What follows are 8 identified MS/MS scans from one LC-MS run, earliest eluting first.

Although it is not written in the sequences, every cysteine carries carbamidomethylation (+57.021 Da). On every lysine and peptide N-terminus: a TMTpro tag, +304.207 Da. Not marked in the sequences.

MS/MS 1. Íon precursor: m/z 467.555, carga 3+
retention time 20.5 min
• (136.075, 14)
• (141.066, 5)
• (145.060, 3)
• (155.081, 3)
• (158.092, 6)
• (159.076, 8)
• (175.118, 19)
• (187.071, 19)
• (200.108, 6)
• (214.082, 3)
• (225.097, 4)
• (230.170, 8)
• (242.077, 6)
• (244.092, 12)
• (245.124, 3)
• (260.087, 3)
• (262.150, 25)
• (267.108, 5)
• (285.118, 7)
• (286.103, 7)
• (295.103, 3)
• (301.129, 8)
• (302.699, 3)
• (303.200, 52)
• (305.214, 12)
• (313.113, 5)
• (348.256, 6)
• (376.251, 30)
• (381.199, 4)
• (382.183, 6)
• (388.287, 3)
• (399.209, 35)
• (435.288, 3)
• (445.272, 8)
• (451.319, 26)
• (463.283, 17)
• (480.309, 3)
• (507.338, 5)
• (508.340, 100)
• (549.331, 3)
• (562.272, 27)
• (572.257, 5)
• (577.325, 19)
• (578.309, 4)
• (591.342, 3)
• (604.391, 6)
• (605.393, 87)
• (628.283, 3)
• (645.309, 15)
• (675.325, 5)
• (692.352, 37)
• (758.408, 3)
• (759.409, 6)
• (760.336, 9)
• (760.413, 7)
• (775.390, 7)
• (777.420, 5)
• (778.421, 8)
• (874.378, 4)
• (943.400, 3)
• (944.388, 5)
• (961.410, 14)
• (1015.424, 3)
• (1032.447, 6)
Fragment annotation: 175.118: y1 +R, 262.150: y2 +S, 399.209: y3 +H, 200.108: y3(2+), 562.272: y4 +Y, 376.251: b1 +A, 463.283: b2 +S, 577.325: b3 +N, 692.352: b4 +D, 158.092: y1-17, 245.124: y2-17, 381.199: y3-18, 382.183: y3-17, 645.309: y5-64, 760.336: y6-64, 874.378: y7-64, 961.410: y8-64, 445.272: b2-18, 675.325: b4-17, 775.390: b5-64, 348.256: a1, 435.288: a2, 549.331: a3, 136.075: immonium Y, 305.214: whole tag
Peptide: ASNDM[Oxidation]YHSR
Conf.: 99%
Competing matches: nothing close

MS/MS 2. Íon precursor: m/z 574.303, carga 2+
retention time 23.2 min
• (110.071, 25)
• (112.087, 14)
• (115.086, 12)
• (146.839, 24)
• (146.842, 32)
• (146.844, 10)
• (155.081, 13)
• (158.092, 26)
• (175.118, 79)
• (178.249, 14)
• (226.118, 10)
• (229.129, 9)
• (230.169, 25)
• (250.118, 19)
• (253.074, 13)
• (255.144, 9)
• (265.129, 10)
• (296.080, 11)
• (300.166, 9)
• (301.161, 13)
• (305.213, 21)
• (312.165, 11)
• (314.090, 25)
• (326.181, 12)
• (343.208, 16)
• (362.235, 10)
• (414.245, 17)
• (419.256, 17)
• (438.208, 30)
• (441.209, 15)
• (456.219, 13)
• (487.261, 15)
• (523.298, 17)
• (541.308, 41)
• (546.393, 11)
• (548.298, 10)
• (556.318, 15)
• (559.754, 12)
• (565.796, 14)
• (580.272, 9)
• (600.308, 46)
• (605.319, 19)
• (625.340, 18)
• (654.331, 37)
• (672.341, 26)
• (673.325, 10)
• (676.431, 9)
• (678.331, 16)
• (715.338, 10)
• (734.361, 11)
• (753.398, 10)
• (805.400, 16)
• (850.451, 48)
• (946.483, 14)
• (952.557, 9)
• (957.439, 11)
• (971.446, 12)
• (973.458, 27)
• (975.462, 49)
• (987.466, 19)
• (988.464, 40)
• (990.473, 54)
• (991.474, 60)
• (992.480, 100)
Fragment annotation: 175.118: y1 +R, 343.208: y3 +PA, 414.245: y4 +A, 600.308: y6 +GE, 715.338: y7 +D, 548.298: b2 +QD, 605.319: b3 +G, 734.361: b4 +E, 805.400: b5 +A, 158.092: y1-17, 229.129: y2-17, 326.181: y3-17, 112.087: immonium R-17, 305.213: whole tag
Peptide: QDGEAPAR
Conf.: 99%
Competing matches: nothing close

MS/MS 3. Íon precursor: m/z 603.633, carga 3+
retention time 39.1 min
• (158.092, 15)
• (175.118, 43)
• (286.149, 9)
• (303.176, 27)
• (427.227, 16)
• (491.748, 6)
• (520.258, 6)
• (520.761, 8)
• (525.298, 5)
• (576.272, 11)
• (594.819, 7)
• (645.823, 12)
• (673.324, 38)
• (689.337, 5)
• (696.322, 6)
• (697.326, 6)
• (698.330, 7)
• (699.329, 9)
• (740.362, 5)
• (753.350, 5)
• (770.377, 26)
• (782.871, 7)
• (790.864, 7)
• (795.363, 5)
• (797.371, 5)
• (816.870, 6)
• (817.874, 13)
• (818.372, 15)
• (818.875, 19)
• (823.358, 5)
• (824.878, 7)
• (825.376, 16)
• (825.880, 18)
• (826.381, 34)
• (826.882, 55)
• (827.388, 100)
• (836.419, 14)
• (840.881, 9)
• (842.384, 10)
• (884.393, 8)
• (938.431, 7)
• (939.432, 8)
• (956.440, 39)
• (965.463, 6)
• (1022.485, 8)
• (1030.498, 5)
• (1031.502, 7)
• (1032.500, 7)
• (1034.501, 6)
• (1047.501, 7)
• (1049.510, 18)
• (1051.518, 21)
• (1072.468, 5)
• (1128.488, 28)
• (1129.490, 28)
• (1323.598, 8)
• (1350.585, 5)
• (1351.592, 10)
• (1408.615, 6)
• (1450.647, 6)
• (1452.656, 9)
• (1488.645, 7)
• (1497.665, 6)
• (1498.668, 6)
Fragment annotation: 175.118: y1 +R, 303.176: y3 +GA, 576.272: y6 +GSE, 673.324: y7 +P, 770.377: y8 +P, 956.440: y10 +EG, 1128.488: y12 +GD, 525.298: b2 +GY, 427.227: b5(2+) +RGD, 491.748: b6(2+) +E, 520.258: b7(2+) +G, 645.823: b10(2+) +PPG, 689.337: b11(2+) +S, 158.092: y1-17, 286.149: y3-17, 753.350: y8-17, 938.431: y10-18, 836.419: b5-17, 965.463: b6-17, 1022.485: b7-17, 520.761: b7(2+) isotope, 939.432: y10-18 isotope, 1129.490: y12 isotope
Peptide: GYRGDEGPPGSEGAR
Conf.: 99%
Competing matches: nothing close

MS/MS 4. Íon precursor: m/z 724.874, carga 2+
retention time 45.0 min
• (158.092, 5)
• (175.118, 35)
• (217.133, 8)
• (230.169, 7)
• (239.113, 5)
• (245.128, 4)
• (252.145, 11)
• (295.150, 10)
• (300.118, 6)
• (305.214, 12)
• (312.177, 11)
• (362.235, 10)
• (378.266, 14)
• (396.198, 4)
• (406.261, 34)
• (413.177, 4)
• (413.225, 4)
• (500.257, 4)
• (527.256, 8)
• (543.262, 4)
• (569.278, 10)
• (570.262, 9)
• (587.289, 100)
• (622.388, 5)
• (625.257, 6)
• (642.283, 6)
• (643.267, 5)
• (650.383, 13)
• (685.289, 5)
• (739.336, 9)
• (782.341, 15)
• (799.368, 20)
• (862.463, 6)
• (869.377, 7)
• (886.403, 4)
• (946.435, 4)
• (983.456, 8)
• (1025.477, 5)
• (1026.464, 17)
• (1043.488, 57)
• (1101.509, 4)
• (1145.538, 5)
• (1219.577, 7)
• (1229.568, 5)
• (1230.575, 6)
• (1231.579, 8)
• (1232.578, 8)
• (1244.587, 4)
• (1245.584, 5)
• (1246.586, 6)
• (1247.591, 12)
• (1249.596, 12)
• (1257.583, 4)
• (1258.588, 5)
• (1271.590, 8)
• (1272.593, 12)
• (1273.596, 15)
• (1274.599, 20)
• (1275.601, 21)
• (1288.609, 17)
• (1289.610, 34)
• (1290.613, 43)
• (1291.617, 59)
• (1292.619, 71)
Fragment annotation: 175.118: y1 +R, 312.177: y2 +H, 413.225: y3 +T, 500.257: y4 +S, 587.289: y5 +S, 799.368: y7 +PD, 946.435: y8 +F, 1043.488: y9 +P, 406.261: b1 +T, 650.383: b3 +PF, 862.463: b5 +PD, 158.092: y1-17, 295.150: y2-17, 396.198: y3-17, 569.278: y5-18, 570.262: y5-17, 685.289: y6-17, 782.341: y7-17, 1025.477: y9-18, 1026.464: y9-17, 378.266: a1, 622.388: a3, 217.133: int PF-28, 239.113: int TH, 245.128: int PF, 300.118: int PDS, 413.177: int SSTH, 625.257: int PDSSTH, 305.214: whole tag
Peptide: TPFPDSSTHR
Conf.: 99%
Competing matches: nothing close

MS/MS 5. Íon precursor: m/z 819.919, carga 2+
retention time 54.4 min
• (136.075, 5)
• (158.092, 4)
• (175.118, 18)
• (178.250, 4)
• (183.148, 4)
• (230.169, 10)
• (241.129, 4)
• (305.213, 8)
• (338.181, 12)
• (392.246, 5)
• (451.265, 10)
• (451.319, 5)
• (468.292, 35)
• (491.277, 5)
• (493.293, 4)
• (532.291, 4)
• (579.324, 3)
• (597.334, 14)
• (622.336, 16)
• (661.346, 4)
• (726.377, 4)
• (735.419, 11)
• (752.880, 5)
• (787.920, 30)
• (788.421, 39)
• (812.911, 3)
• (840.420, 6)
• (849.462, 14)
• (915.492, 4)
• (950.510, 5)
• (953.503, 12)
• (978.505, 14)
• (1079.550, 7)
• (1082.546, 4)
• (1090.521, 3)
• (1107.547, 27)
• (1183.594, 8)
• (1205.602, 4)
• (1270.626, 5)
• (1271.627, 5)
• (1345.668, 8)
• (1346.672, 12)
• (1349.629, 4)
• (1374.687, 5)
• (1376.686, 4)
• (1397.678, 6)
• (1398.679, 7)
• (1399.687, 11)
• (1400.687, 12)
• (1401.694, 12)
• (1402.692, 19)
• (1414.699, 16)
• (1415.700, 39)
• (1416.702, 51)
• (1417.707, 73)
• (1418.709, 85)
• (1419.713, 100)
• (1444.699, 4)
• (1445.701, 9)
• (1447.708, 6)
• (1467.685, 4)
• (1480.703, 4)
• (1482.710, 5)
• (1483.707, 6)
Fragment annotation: 175.118: y1 +R, 532.291: y4 +PLM[Oxidation], 392.246: b1 +S, 493.293: b2 +T, 622.336: b3 +E, 735.419: b4 +L, 849.462: b5 +N, 978.505: b6 +E, 1107.547: b7 +E, 158.092: y1-17, 468.292: y4-64, 597.334: y5-64, 726.377: y6-64, 840.420: y7-64, 953.503: y8-64, 1082.546: y9-64, 1183.594: y10-64, 1090.521: b7-17, 950.510: a6, 1079.550: a7, 787.920: p-64(2+), 305.213: whole tag, 788.421: p-64(2+) isotope
Peptide: STELNEEPLM[Oxidation]R
Conf.: 90%
Competing matches: nothing close

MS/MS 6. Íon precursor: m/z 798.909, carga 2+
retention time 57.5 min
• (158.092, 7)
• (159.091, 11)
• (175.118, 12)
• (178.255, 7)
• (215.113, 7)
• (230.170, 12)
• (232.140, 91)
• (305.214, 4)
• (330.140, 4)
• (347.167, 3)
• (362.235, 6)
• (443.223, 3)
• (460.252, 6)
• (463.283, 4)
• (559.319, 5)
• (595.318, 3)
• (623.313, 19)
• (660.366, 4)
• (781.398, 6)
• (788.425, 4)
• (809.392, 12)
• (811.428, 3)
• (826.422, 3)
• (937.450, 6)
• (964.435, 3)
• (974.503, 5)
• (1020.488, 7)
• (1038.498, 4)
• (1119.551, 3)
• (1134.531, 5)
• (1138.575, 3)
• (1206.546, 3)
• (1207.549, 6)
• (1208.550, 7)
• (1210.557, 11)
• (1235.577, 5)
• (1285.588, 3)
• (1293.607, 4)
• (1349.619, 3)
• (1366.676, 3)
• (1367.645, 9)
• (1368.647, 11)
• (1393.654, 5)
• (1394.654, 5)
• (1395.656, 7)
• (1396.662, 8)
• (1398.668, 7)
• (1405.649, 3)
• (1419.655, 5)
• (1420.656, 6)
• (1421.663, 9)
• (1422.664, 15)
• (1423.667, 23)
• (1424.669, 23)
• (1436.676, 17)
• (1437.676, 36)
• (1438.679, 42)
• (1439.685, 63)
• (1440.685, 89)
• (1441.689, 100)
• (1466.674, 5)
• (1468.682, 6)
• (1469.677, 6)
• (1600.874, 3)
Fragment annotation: 175.118: y1 +R, 232.140: y2 +G, 347.167: y3 +D, 460.252: y4 +I, 559.319: y5 +V, 660.366: y6 +T, 788.425: y7 +Q, 974.503: y8 +W, 1134.531: y9 +C, 1235.577: y10 +T, 362.235: b1 +G, 463.283: b2 +T, 623.313: b3 +C, 809.392: b4 +W, 937.450: b5 +Q, 1038.498: b6 +T, 158.092: y1-17, 215.113: y2-17, 330.140: y3-17, 443.223: y4-17, 1020.488: b6-18, 1119.551: b7-18, 595.318: a3, 781.398: a4, 159.091: immonium W, 305.214: whole tag
Peptide: GTCWQTVIDGR
Conf.: 99%
Competing matches: nothing close

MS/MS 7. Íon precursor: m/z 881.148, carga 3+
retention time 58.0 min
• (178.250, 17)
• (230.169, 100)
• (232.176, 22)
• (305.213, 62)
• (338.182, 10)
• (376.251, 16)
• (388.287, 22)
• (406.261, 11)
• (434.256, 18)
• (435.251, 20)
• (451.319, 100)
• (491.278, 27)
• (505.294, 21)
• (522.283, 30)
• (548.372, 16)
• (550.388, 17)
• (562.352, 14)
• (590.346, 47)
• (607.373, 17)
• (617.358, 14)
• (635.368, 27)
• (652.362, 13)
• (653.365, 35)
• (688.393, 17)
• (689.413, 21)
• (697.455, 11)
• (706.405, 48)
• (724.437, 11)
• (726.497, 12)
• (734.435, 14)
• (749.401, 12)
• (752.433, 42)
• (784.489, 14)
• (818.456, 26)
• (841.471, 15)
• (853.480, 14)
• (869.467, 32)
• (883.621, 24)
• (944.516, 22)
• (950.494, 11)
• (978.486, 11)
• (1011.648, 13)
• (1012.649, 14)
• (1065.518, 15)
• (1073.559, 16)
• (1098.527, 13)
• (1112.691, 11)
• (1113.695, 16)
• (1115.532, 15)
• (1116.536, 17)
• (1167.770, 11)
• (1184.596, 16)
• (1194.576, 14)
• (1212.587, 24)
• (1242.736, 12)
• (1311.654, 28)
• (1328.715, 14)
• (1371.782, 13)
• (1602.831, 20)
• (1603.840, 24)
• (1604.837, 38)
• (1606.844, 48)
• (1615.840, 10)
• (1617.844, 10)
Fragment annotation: 451.319: y1 +K, 883.621: y2 +K, 1167.770: y5 +GNL, 853.480: b5, 1115.532: b7 +M[Oxidation]D, 305.213: whole tag, 1116.536: b7 isotope
Peptide: NSIAYM[Oxidation]DEETGNLKK
Conf.: 90%
Competing matches: nothing close

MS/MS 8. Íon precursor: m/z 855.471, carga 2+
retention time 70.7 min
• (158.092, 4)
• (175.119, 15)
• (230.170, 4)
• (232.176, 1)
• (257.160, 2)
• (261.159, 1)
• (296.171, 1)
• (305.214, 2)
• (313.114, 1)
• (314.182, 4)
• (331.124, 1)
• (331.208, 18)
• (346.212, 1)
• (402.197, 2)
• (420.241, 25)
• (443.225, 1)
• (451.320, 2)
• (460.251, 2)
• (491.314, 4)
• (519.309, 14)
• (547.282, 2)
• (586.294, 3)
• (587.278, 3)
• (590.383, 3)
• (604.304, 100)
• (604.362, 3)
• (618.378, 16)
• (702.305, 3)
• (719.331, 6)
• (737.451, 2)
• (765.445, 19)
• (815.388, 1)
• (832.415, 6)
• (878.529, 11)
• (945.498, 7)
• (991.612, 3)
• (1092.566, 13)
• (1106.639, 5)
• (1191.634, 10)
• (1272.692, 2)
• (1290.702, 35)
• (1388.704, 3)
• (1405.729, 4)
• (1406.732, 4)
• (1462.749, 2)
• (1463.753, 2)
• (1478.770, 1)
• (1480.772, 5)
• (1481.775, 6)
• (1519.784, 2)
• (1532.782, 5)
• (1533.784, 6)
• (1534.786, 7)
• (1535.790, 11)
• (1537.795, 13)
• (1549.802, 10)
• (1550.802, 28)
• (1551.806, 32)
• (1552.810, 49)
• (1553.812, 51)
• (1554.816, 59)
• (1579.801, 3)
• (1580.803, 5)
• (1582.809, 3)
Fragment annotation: 175.119: y1 +R, 331.208: y3 +GV, 460.251: y4 +E, 547.282: y5 +S, 604.304: y6 +G, 719.331: y7 +D, 832.415: y8 +L, 945.498: y9 +L, 1092.566: y10 +F, 1191.634: y11 +V, 1290.702: y12 +V, 420.241: b1 +D, 519.309: b2 +V, 618.378: b3 +V, 765.445: b4 +F, 878.529: b5 +L, 991.612: b6 +L, 1106.639: b7 +D, 158.092: y1-17, 257.160: y2-17, 314.182: y3-17, 443.225: y4-17, 586.294: y6-18, 587.278: y6-17, 702.305: y7-17, 815.388: y8-17, 1272.692: y12-18, 491.314: a2, 590.383: a3, 737.451: a4, 261.159: int FL, 331.124: int GSEG, 346.212: int VVF, 305.214: whole tag
Peptide: DVVFLLDGSEGVR
Conf.: 99%
Competing matches: nothing close

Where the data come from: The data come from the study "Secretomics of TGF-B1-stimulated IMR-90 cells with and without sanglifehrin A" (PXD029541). The sample originates from Homo sapiens. The study asks whether the natural product sanglifehrin A, which targets the collagen chaperone cyclophilin B, reduces collagen secretion by activated myofibroblasts. The secreted proteins of TGF-beta1-stimulated IMR-90 lung fibroblasts, with and without sanglifehrin A, were profiled by TMT-labelled quantitative proteomics. Each run holds a fraction of one multiplexed pool. Recorded for this sample: strain: IMR-90; material: lung fibroblast culture supernatant (secretome); method: TMT multiplexed, Orbitrap Fusion Lumos; extract: tryptic peptides. Digest: trypsin.